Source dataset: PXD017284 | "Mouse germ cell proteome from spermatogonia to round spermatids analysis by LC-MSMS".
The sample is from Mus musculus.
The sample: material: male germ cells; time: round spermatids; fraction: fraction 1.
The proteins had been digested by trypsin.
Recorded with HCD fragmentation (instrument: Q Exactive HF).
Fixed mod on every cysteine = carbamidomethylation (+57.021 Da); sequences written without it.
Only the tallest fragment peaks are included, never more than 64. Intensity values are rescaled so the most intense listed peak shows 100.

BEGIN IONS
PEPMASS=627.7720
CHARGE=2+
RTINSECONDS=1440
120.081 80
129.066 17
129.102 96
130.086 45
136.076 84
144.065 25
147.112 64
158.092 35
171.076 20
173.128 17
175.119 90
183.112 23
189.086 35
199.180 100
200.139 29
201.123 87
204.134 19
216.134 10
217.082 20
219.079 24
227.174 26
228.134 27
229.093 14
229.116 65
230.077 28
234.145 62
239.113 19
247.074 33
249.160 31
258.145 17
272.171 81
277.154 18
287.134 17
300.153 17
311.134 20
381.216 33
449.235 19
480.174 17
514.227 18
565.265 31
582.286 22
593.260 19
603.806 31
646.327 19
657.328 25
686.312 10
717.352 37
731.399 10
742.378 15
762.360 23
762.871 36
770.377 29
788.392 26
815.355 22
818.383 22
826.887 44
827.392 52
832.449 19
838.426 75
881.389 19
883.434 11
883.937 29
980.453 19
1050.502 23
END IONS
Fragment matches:
147.112	y1 +K
646.327	y5
217.082	b2 +DT
129.102	y1-H2O
130.086	y1-NH3
189.086	a2
120.081	immonium F
136.076	immonium Y
Top hit: DTNDYFNHTK
Confidence: 55%
Competing matches: other, probability 45%
Precursor neutral mass: 1253.529 Da